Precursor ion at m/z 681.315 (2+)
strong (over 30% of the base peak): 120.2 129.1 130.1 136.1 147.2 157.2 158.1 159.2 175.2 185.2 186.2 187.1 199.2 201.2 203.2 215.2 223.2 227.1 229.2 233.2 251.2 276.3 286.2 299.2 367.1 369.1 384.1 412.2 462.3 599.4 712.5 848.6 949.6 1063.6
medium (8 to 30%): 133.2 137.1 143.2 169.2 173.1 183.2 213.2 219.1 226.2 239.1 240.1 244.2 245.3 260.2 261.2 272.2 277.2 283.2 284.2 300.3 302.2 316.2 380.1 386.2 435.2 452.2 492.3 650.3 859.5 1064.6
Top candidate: SDEGNFLHWTR, 0.99
Chemical formula: C60H84N18O19
Cleavages seen: 6 of 10
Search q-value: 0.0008
From protein: Sodium/potassium-transporting ATPase subunit beta-2 (408722, A0A7M7R6N0)
Protein positions: 112-122
Observed mass: 1360.615 Da
Peak identities: 276.3 y2 | 462.3 y3 | 599.4 y4 | 712.5 y5 | 859.5 y6 | 203.2 b2 | 650.3 b6 | 157.2 y1-H2O | 185.2 b2-H2O | 175.2 y1 or a2 | 120.2 imm. F | 159.2 imm. W

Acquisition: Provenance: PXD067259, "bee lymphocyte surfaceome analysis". The sample originates from Apis mellifera. Recorded for this sample: material: hemocytes; extract: cell-surface tryptic shaving peptides. The proteins underwent trypsin digestion. MS instrument: Orbitrap Exploris 240 | fragmentation: HCD. Low-resolution MS/MS; allow 0.5 m/z on fragment masses.